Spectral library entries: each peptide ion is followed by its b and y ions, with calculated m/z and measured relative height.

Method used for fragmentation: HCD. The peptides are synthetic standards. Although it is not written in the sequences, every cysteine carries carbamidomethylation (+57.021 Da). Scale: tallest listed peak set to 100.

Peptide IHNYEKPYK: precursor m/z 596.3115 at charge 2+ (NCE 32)
147.113; 54 "y1"
251.150; 100 "b2"
310.176; 9 "y2"
365.193; 15 "b3"
407.229; 49 "y3"
535.324; 15 "y4"
539.769; 100 "y8^2"
657.299; 14 "b5"
827.430; 19 "y6"
941.473; 69 "y7"

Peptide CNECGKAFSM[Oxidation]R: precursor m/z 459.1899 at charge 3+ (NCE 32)
175.119; 30 "y1"
205.097; 4 "y3^2"
275.081; 34 "b2"
278.631; 12 "y4^2"
322.154; 10 "y2"
378.197; 12 "y6^2"
404.123; 33 "b3"
406.708; 40 "y7^2"
409.186; 85 "y3"
410.657; 4 "b7^2"
486.723; 62 "y8^2"
551.244; 43 "y9^2"
556.255; 78 "y4"
564.154; 4 "b4"
608.266; 46 "y10^2"
621.176; 5 "b5"
627.292; 100 "y5"
755.387; 7 "y6"
812.408; 13 "y7"
972.439; 5 "y8"

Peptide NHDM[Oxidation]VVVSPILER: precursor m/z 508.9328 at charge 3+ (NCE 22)
175.119; 2 "y1"
252.109; 2 "b2"
257.589; 2 "b4^2"
265.668; 1 "y4^2"
304.162; 3 "y2"
307.124; 11 "b5^2"
314.195; 85 "y5^2"
356.658; 67 "b6^2"
357.711; 55 "y6^2"
367.136; 1 "b3"
406.192; 29 "b7^2"
407.245; 5 "y7^2"
417.246; 15 "y3"
449.708; 34 "b8^2"
456.779; 1 "y8^2"
498.234; 1 "b9^2"
514.171; 13 "b4"
530.330; 10 "y4"
554.776; 1 "b10^2"
613.240; 69 "b5"
627.382; 100 "y5"
675.840; 1 "b12^2"
712.308; 58 "b6"
714.414; 67 "y6"
811.377; 29 "b7"
813.483; 56 "y7"
898.409; 11 "b8"
912.551; 3 "y8"
1108.546; 1 "b10"

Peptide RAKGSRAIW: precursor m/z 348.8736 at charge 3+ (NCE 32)
205.097; 21 "y1"
207.135; 3 "b4^2"
228.146; 16 "b2"
250.651; 1 "b5^2"
318.181; 1 "y2"
328.701; 100 "b6^2"
356.240; 5 "b3"
364.220; 65 "b7^2"
413.262; 2 "b4"
420.762; 22 "b8^2"
500.294; 6 "b5"
545.319; 2 "y4"
632.352; 5 "y5"
689.373; 13 "y6"
727.432; 2 "b7"
817.468; 1 "y7"
888.505; 1 "y8"

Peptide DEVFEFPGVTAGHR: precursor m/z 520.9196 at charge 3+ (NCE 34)
156.593; 1 "y2^2"
175.119; 18 "y1"
220.622; 2 "y4^2"
245.077; 100 "b2"
271.146; 4 "y5^2"
312.178; 2 "y2"
320.680; 1 "y6^2"
344.145; 15 "b3"
349.191; 2 "y7^2"
369.199; 11 "y3"
397.717; 89 "y8^2"
440.236; 12 "y4"
471.251; 32 "y9^2"
491.214; 1 "b4"
535.773; 2 "y10^2"
541.284; 30 "y5"
609.307; 5 "y11^2"
620.256; 1 "b5"
640.353; 4 "y6"
658.841; 1 "y12^2"
697.374; 15 "y7"
767.325; 1 "b6"
794.427; 52 "y8"
921.399; 1 "b8"
941.495; 7 "y9"
1070.538; 3 "y10"

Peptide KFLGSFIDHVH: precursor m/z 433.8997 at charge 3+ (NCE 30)
156.077; 44 "y1"
196.606; 13 "y3^2"
254.119; 11 "y4^2"
255.145; 31 "y2"
276.171; 7 "b2"
310.661; 22 "y5^2"
384.195; 13 "y6^2"
389.255; 5 "b3"
392.204; 29 "y3"
427.711; 12 "y7^2"
446.276; 7 "b4"
456.222; 23 "y8^2"
507.231; 100 "y4"
512.764; 22 "y9^2"
523.277; 3 "b9^2"
533.308; 34 "b5"
586.298; 12 "y10^2"
620.315; 42 "y5"
680.377; 44 "b6"
767.383; 10 "y6"
793.461; 1 "b7"
854.416; 7 "y7"
908.488; 3 "b8"
911.437; 29 "y8"
1024.521; 2 "y9"

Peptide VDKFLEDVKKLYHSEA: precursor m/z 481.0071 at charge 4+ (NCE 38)
215.103; 38 "b2"
219.098; 10 "y2"
306.130; 28 "y3"
343.198; 26 "b3"
424.213; 13 "b7^2"
424.219; 13 "y7^2"
443.188; 100 "y4"
488.267; 39 "y8^2"
490.266; 54 "b4"
537.795; 43 "b9^2"
537.801; 43 "y9^2"
568.310; 4 "b14^3"
569.642; 8 "y14^3"
595.314; 26 "y10^2"
603.350; 14 "b5"
606.252; 38 "y5"
607.984; 5 "y15^3"
611.324; 18 "b15^3"
659.836; 27 "y11^2"
716.378; 37 "y12^2"
719.336; 39 "y6"
732.393; 15 "b6"
789.912; 46 "y13^2"
847.420; 85 "b7"
847.431; 85 "y7"
975.526; 34 "y8"
1074.583; 13 "b9"
1074.594; 13 "y9"
1189.621; 10 "y10"
1318.664; 11 "y11"

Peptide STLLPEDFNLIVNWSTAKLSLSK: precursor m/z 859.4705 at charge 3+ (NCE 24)
189.087; 4 "b2"
302.171; 31 "b3"
415.255; 14 "b4"
911.017; 2 "y16^2"
934.557; 2 "y9"
1033.052; 2 "y18^2"
1081.578; 100 "y19^2"
1138.120; 8 "y20^2"
1194.662; 2 "y21^2"
1234.679; 3 "y11"
1333.747; 3 "y12"

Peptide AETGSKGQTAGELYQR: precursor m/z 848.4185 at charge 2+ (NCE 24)
175.119; 12 "y1"
201.087; 4 "b2"
303.178; 6 "y2"
446.188; 10 "b5"
466.241; 12 "y3"
574.283; 22 "b6"
579.325; 16 "y4"
625.828; 13 "y11^2"
631.305; 5 "b7"
669.344; 8 "y12^2"
697.855; 20 "y13^2"
748.379; 100 "y14^2"
759.363; 16 "b8"
765.389; 22 "y6"
812.900; 8 "y15^2"
836.426; 22 "y7"
860.411; 5 "b9"
931.448; 6 "b10"
937.474; 28 "y8"
1065.532; 12 "y9"
1117.512; 7 "b12"
1122.554; 80 "y10"
1230.596; 7 "b13"
1250.649; 8 "y11"
1521.718; 7 "b15"

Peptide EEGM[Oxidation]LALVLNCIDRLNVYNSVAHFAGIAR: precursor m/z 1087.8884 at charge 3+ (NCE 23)
175.119; 1 "y1"
246.156; 1 "y2"
386.217; 1 "y7^2"
416.262; 1 "y4"
463.149; 1 "b4"
487.299; 1 "y5"
571.807; 1 "y11^2"
576.233; 1 "b5"
634.367; 1 "y6"
647.271; 1 "b6"
653.339; 1 "y12^2"
702.873; 1 "y13^2"
759.894; 1 "y14^2"
760.355; 1 "b7"
771.426; 1 "y7"
842.463; 1 "y8"
859.423; 1 "b8"
894.487; 1 "y16^2"
929.464; 1 "b16^2"
941.532; 1 "y9"
952.000; 1 "y17^2"
972.507; 1 "b9"
978.998; 1 "b17^2"
1028.564; 1 "y10"
1060.529; 1 "b18^2"
1088.558; 100 "y19^2"
1117.551; 1 "b19^2"
1142.607; 1 "y11"
1145.579; 1 "y20^2"
1202.121; 1 "y21^2"
1251.655; 1 "y22^2"
1305.670; 1 "y12"
1308.197; 1 "y23^2"
1343.716; 1 "y24^2"
1400.258; 1 "y25^2"

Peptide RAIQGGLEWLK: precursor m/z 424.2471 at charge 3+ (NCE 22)
147.113; 24 "y1"
228.146; 21 "b2"
235.148; 43 "b4^2"
260.197; 10 "y2"
263.658; 30 "b5^2"
288.163; 2 "y4^2"
292.169; 10 "b6^2"
341.230; 83 "b3"
344.705; 18 "y5^2"
348.711; 1 "b7^2"
373.216; 6 "y6^2"
401.727; 6 "y7^2"
413.233; 3 "b8^2"
446.276; 28 "y3"
465.756; 3 "y8^2"
469.288; 23 "b4"
506.272; 3 "b9^2"
526.310; 13 "b5"
562.814; 1 "b10^2"
575.319; 89 "y4"
583.331; 53 "b6"
688.403; 25 "y5"
696.415; 9 "b7"
745.424; 23 "y6"
802.446; 100 "y7"
825.458; 6 "b8"
930.504; 1 "y8"
1011.537; 3 "b9"

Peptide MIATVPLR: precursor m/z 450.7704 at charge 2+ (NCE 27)
175.119; 2 "y1"
242.666; 1 "y4^2"
245.132; 20 "b2"
316.169; 4 "b3"
385.250; 12 "y7^2"
385.256; 12 "y3"
417.217; 1 "b4"
484.324; 6 "y4"
585.372; 20 "y5"
656.409; 100 "y6"
769.493; 10 "y7"

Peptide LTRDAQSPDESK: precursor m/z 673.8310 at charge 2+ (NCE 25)
147.113; 15 "y1"
234.145; 98 "y2"
363.187; 53 "y3"
371.240; 10 "b3"
486.267; 30 "b4"
492.741; 8 "b9^2"
575.267; 40 "y5"
662.299; 34 "y6"
685.363; 39 "b6"
772.395; 40 "b7"
861.395; 10 "y8"
984.474; 72 "b9"
1113.517; 100 "b10"
1200.549; 31 "b11"

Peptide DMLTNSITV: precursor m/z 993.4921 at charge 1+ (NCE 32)
219.134; 13 "y2"
247.075; 100 "b2"
332.218; 3 "y3"
360.159; 67 "b3"
461.206; 54 "b4"
575.249; 8 "b5"
662.281; 41 "b6"
775.365; 3 "b7"
876.413; 2 "b8"